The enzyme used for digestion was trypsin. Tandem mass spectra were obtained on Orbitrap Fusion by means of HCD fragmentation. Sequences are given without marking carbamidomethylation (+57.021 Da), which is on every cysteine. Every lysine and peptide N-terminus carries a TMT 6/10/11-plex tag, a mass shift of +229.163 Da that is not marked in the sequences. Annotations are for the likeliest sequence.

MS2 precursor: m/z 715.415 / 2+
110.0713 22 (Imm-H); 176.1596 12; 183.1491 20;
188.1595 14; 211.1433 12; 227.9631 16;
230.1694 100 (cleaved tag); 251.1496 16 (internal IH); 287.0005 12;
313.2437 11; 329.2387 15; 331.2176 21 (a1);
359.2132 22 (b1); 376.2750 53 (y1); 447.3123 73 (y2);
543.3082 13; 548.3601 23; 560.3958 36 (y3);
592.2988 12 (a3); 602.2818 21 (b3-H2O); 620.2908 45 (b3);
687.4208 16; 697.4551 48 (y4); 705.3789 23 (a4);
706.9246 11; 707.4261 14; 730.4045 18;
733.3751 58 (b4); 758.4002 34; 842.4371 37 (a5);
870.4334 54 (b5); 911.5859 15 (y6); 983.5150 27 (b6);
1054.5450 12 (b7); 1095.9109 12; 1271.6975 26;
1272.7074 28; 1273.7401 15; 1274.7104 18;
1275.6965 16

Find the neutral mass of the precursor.
The value is 1428.815 Da, the product of (m/z − 1.00728) and 2.

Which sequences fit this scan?
ECTIHLAK, firm

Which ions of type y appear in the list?
y1, y2, y3, y4 and y6.

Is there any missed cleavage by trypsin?
The peptide contains none.

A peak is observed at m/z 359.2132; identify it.
m/z 359.2132 is assigned as b1, that is, the first residue (E), charge 1+.

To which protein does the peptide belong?
Large ribosomal subunit protein eL31 (RpL31, Q9V597), residues 21 to 28.